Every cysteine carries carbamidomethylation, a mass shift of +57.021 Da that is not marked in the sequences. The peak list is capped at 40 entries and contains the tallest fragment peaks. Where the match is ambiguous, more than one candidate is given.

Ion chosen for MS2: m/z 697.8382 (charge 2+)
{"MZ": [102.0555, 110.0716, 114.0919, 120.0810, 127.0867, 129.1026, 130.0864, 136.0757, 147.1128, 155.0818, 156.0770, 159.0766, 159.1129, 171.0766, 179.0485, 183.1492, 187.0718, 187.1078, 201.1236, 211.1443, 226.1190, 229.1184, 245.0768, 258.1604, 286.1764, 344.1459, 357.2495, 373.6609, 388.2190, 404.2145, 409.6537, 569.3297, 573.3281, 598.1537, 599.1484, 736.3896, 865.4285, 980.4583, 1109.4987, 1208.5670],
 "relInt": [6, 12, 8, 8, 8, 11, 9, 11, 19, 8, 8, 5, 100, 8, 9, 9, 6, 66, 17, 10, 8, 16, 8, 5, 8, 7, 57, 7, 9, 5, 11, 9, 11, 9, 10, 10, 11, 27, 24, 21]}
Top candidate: SVVEDEYSEPLK, 0.99
Monoisotopic mass: 1393.6613 Da; Precursor error: +0.4 ppm; Share of listed intensity explained: 75%; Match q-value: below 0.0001; Protein match: Collagen alpha-1(XII) chain (COL12A1, Q99715); Neutral mass: 1393.662 Da
Matched peaks:
immonium E	102.06
y1-H2O	129.10
y1-NH3	130.09
immonium Y	136.08
y1	147.11
a2	159.11
int. PL-CO	183.15
b2	187.11
int. VE-CO	201.12
int. PL	211.14
int. VE	229.12
int. ED	245.08
b3	286.18
int. VED	344.15
y3	357.25
y5	573.33
y6	736.39
y7	865.43
y8	980.46
y9	1109.50
y10	1208.57

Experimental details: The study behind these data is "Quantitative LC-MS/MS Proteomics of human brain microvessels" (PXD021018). This sample is of Homo sapiens origin. Conditions of this sample: material: brain microvessels; extract: tryptic peptides (FASP). Digestion enzyme: trypsin. Spectra from Q Exactive HF, fragmentation method HCD.